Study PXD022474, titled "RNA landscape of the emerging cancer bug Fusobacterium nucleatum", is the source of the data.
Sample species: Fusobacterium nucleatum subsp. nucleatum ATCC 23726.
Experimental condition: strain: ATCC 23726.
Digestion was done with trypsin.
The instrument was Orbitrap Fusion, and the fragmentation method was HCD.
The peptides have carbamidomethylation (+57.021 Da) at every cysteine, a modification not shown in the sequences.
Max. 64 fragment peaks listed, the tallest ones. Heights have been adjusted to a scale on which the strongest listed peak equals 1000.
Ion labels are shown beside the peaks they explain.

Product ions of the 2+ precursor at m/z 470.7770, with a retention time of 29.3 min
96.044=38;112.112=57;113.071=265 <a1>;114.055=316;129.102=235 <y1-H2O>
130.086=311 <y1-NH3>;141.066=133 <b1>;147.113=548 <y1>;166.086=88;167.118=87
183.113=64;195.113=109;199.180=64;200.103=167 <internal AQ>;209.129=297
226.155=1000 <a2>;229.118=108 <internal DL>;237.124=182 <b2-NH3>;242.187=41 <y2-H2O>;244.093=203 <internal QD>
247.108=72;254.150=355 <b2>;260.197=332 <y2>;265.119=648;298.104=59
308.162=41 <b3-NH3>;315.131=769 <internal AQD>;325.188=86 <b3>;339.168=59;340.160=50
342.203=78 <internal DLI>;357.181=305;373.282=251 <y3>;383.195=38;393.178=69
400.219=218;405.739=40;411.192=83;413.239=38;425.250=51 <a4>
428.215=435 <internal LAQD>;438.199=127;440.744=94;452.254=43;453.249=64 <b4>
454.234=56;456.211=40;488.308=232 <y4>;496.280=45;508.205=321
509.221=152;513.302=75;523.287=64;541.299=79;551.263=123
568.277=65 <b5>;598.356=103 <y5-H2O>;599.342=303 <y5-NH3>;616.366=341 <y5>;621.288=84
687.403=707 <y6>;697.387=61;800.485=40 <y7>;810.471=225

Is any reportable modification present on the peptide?
Yes. Modification list: an acetaldehyde adduct on the N-terminus.

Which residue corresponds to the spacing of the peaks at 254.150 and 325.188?
The separation is 71.038, consistent with alanine (A) at residue mass 71.037.

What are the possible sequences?
[Delta:H(2)C(2)]-NLAQDLIK
Probability correct: 0.85
Other possibilities: none

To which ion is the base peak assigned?
m/z 226.155 is due to a2, that is, the first 2 residues (NL), charge 1+, minus CO.

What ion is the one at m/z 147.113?
The identity of the m/z 147.113 peak is y1: the last residue (K), charge 1+.

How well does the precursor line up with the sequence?
Error in ppm: +0.5 (calculated m/z 470.7767).

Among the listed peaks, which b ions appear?
b1, b2, b3, b4 and b5.